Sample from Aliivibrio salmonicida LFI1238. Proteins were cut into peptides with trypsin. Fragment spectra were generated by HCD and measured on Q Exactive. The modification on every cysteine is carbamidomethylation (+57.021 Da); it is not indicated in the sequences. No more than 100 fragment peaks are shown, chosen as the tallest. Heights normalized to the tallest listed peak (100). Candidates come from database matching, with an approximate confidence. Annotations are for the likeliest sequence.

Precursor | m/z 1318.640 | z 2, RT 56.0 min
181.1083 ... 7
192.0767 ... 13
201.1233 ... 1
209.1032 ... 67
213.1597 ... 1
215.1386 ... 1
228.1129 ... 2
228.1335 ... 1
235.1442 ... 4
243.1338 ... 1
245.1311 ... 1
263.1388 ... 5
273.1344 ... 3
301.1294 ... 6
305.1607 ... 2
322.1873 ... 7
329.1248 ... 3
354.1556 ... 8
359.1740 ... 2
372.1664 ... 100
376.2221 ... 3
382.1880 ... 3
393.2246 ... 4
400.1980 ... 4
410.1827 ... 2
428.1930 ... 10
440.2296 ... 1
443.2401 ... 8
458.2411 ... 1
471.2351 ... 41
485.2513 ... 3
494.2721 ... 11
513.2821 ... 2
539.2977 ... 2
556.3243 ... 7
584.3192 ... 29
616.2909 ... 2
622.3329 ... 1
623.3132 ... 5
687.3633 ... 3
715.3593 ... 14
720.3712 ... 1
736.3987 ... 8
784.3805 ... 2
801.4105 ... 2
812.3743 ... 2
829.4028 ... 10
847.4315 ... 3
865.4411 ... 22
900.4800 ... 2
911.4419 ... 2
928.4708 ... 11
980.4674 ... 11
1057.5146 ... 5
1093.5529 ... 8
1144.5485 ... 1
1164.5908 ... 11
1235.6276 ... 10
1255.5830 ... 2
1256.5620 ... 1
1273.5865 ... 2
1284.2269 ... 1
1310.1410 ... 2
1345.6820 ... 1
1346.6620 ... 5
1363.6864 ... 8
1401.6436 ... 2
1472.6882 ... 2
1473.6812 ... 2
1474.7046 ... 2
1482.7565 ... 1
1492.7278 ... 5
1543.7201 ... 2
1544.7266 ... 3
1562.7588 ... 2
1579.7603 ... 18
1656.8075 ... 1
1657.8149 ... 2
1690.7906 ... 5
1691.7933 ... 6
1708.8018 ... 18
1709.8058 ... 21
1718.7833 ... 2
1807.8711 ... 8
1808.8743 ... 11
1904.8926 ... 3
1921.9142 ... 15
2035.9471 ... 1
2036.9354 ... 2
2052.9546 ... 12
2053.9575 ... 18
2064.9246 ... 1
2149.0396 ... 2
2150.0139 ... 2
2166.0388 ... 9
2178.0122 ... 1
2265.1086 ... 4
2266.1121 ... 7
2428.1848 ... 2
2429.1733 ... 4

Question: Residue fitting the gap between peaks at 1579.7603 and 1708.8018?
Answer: Spacing 129.0415 -> glutamate (E), residue mass 129.0426.

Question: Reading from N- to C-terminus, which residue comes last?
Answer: Arginine, R.

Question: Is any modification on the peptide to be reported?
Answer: Negative.

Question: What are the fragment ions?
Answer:
y2 +FR	322.1873
y3 +A	393.2246
y4 +T	494.2721
y5 +E	623.3132
y6 +L	736.3987
y7 +E	865.4411
y8 +D	980.4674
y9 +I	1093.5529
y10 +A	1164.5908
y11 +A	1235.6276
y12 +Q	1363.6864
y13 +E	1492.7278
y14 +S	1579.7603
y15 +E	1708.8018
y16 +V	1807.8711
y17 +N	1921.9142
y18 +M	2052.9546
y19 +L	2166.0388
y20 +V	2265.1086
y21 +Y	2428.1848
b2 +AH	209.1032
b3 +Y	372.1664
b4 +V	471.2351
b5 +L	584.3192
b6 +M	715.3593
b7 +N	829.4028
b8 +V	928.4708
b9 +E	1057.5146
b10 +S	1144.5485
b11 +E	1273.5865
b12 +Q	1401.6436
b13 +A	1472.6882
b14 +A	1543.7201
b15 +I	1656.8075
y2-NH3	305.1607
y7-H2O	847.4315
y12-H2O	1345.6820
y12-NH3	1346.6620
y13-H2O	1474.7046
y15-H2O	1690.7906
y17-NH3	1904.8926
b3-H2O	354.1556
b7-NH3	812.3743
b8-NH3	911.4419
b11-H2O	1255.5830
b11-NH3	1256.5620
a2	181.1083
a4	443.2401
a5	556.3243
a6	687.3633
a7	801.4105
a8	900.4800
internal VL	213.1597
internal EL-CO	215.1386
internal YV-CO	235.1442
internal EL	243.1338
internal LM	245.1311
internal YV	263.1388
internal HY-CO	273.1344
internal HY	301.1294
internal LMN	359.1740
internal YVL	376.2221
internal HYV	400.1980
internal VLMN	458.2411
internal HYVL	513.2821
b13 13C	1473.6812
b14 13C	1544.7266
b15 13C	1657.8149
y15-H2O 13C	1691.7933
y15 13C	1709.8058
y16 13C	1808.8743
y18 13C	2053.9575
y20 13C	2266.1121
y21 13C	2429.1733

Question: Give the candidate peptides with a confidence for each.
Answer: {"AHYVLMNVESEQAAIDELETAFR": "near certain"}

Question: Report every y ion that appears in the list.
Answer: y2, y3, y4, y5, y6, y7, y8, y9, y10, y11, y12, y13, y14, y15, y16, y17, y18, y19, y20 and y21.

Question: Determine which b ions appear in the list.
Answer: b2, b3, b4, b5, b6, b7, b8, b9, b10, b11, b12, b13, b14 and b15.

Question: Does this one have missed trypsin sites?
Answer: No, none.